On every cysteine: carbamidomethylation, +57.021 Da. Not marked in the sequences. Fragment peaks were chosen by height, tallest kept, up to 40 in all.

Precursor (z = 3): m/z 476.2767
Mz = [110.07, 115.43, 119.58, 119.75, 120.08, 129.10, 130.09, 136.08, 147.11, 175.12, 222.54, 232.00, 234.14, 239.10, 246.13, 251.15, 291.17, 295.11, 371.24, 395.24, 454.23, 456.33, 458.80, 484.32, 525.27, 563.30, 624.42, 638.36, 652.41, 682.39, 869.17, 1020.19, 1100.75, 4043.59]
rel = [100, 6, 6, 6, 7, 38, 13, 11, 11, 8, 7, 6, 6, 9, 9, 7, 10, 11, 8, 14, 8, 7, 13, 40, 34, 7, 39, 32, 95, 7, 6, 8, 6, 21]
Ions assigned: [(147.11, "y1 +K"), (234.14, "y2 +S"), (291.17, "y3 +G"), (454.23, "y4 +Y"), (525.27, "y5 +A"), (638.36, "y6 +L"), (371.24, "b3 +RLT"), (484.32, "b4 +I"), (652.41, "b6 +PA"), (395.24, "b7++ +H"), (129.10, "y1-H2O"), (130.09, "y1-NH3"), (456.33, "a4"), (624.42, "a6"), (251.15, "int HL"), (110.07, "imm. H"), (136.08, "imm. Y")]
Ranked matches:
1. RLTIPAHLAYGSK (99%)
Elemental formula: C65H107N19O17 | Precursor mass error: -0.7 ppm | Explained intensity: 77% | Backbone bonds with an ion: 9 of 12 | Residues the ladder does not order: R1-T3, P5-A6

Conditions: The material is from Verticillium dahliae JR2. Conditions of this sample: strain: JR2; material: mycelium; medium: potato dextrose medium; time: 72 h growth; extract: GFP-Trap affinity pull-down. Proteolysis was carried out with trypsin. The experiment used Q Exactive HF as its mass spectrometer. Where isotope peaks gave a fragment's charge, it was converted to its singly charged m/z.